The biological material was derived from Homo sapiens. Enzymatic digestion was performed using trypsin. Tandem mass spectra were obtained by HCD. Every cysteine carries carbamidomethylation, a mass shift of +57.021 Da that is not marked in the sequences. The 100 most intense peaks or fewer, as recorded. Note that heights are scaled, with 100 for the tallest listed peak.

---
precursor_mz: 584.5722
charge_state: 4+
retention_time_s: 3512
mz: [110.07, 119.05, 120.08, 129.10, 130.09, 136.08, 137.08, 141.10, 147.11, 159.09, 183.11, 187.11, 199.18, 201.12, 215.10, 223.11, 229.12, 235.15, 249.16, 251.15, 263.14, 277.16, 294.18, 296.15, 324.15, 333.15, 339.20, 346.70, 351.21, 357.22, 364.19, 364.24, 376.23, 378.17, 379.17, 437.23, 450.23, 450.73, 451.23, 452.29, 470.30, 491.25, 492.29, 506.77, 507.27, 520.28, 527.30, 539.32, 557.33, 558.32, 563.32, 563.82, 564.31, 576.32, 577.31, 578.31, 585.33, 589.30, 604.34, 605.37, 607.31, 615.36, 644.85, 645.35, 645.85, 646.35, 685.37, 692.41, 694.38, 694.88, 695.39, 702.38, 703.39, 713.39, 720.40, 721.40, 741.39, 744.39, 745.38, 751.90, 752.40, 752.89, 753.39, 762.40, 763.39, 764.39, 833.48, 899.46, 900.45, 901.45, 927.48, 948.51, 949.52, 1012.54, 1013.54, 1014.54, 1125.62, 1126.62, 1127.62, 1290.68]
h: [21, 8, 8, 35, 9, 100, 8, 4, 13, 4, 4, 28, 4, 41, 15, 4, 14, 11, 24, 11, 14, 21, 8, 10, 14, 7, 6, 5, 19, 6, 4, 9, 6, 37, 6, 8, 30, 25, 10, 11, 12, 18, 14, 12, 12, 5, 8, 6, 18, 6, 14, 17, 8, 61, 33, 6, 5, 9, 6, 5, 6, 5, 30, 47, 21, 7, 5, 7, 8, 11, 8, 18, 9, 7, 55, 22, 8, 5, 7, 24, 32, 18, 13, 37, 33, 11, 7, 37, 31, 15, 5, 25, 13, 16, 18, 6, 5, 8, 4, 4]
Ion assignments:
* 147.11 = y1
* 294.18 = y2
* 351.21 = y3
* 576.32 = y5
* 762.40 = y6
* 899.46 = y7
* 450.23 = y7++
* 1012.54 = y8
* 506.77 = y8++
* 1125.62 = y9
* 563.32 = y9++
* 644.85 = y10++
* 694.38 = y11++
* 751.90 = y12++
* 229.12 = b2
* 357.22 = b3
* 470.30 = b4
* 557.33 = b5
* 720.40 = b6
* 833.48 = b7
* 948.51 = b8
* 129.10 = y1-H2O
* 130.09 = y1-NH3
* 277.16 = y2-NH3
* 339.20 = b3-H2O
* 452.29 = b4-H2O
* 539.32 = b5-H2O
* 702.38 = b6-H2O
* 201.12 = a2
* 692.41 = a6
* 187.11 = int(DV-CO)
* 215.10 = int(DV)
* 235.15 = int(VY-CO)
* 251.15 = int(IH)
* 263.14 = int(VY)
* 296.15 = int(HW-CO)
* 324.15 = int(HW)
* 364.19 = int(LSY)
* 364.24 = int(LIH)
* 376.23 = int(VYL)
* 378.17 = int(DVY)
* 437.23 = int(IHW)
* 491.25 = int(YLDV)
* 492.29 = int(KLSY)
* 527.30 = int(YLIH)
* 110.07 = imm H
* 120.08 = imm F
* 136.08 = imm Y
* 159.09 = imm W
* 137.08 = imm Y 13C
* 379.17 = int(DVY) 13C
* 450.73 = y7++ 13C
* 451.23 = y7++ 13C2
* 563.82 = y9++ 13C
* 564.31 = y9++ 13C2
* 694.88 = y11++ 13C
* 695.39 = y11++ 13C2
* 703.39 = b6-H2O 13C
* 721.40 = b6 13C
* 752.40 = y12++ 13C
* 752.89 = y12++ 13C2
* 753.39 = y12++ 13C3
* 949.52 = b8 13C
Best match: DLKLSYLDVYLIHWPQGFK
Match confidence: 99%
PTMs: none
Elemental formula: C114H167N25O28
Monoisotopic mass: 2334.2412 Da
Bond coverage: 16 of 18
Order not shown by the fragments: D1-L2, P15-Q16